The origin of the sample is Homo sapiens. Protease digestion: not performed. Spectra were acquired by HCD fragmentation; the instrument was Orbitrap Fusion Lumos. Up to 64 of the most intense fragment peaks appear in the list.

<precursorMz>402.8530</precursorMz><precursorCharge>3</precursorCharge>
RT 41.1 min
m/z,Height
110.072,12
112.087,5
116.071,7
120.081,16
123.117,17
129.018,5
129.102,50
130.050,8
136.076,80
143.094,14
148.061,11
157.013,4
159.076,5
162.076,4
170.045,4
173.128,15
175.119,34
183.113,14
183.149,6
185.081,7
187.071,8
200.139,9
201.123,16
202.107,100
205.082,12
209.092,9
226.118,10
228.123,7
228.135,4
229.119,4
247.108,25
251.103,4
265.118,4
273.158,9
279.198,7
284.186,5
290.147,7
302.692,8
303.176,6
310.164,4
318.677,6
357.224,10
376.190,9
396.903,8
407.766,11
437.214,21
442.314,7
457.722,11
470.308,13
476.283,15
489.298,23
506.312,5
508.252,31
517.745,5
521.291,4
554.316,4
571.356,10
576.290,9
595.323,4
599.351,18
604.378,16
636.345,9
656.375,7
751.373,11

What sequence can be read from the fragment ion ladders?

For precursor m/z 402.8530 and charge 3+: neutral mass 1205.537 Da.

y series | from C-terminus | start H2O + H+ (19.018):
y1 175.119: +156.101 = R
y2 290.147: +115.028 = D
y3 437.214: +147.067 = F
y4 508.252: +71.038 = A
y5 636.345: +128.093 = K
y6 751.373: +115.028 = D
Difference between MH+ and the last y ion: 455.17 = a gap that this step does not resolve

What the steps support is <gap 455.17>DKAFDR; they leave the rest open.

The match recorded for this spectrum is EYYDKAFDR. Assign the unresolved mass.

EYY accounts for the 455.17 gap (calc. 455.169).
Calculated mass 1205.535 Da; observed 1205.537 Da.

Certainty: 99%
Assigned peaks: 112.087 (imm R-NH3), 120.081 (imm F), 136.076 (imm Y), 175.119 (y1), 265.118 (a2), 290.147 (y2), 310.164 (y5-NH3++), 318.677 (y5++), 376.190 (y6++), 437.214 (y3), 457.722 (y7++), 508.252 (y4), 636.345 (y5), 751.373 (y6)